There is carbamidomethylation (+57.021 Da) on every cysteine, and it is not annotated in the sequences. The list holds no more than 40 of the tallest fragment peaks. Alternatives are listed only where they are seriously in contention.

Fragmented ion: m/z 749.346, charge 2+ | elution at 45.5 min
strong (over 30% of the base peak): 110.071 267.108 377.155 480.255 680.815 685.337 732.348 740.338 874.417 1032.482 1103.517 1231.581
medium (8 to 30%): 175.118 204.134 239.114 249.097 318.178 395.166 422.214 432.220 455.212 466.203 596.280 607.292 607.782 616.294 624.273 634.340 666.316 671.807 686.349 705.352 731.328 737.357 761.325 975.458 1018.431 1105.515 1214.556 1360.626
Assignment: HEQAGTHAADAYAR
Estimated confidence: almost certain, 99%
Alternative assignments: none found
PTMs: none
Chemical formula: C62H92N22O22
Calculated monoisotopic mass: 1496.6757 Da
Share of listed intensity explained: 78%
Backbone bonds with an ion: 10 of 13
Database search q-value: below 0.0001
What each peak is: 175.12 is y1 | 480.26 is y4 | 666.32 is y6 | 737.36 is y7 | 874.42 is y8 | 975.46 is y9 | 1032.48 is y10 | 1103.52 is y11 | 1231.58 is y12 | 616.29 is y12(2+) | 1360.63 is y13 | 680.82 is y13(2+) | 267.11 is b2 | 395.17 is b3 | 466.20 is b4 | 624.27 is b6 | 761.33 is b7 | 1018.43 is b10 | 1214.56 is y12-NH3 | 607.29 is y12-H2O(2+) | 607.78 is y12-NH3(2+) | 671.81 is y13-H2O(2+) | 249.10 is b2-H2O | 377.16 is b3-H2O | 239.11 is a2 | 596.28 is a6 | 740.34 is parent-H2O(2+) | 110.07 is immonium H

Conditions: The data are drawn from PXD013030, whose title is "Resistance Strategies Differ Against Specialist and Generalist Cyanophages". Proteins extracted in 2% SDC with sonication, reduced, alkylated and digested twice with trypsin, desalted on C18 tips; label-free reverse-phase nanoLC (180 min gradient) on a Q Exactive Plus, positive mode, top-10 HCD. Recorded for this sample: organism: Synechococcus; treatment: cyanophage infection. Enzyme: trypsin. Tandem mass spectra were obtained by HCD.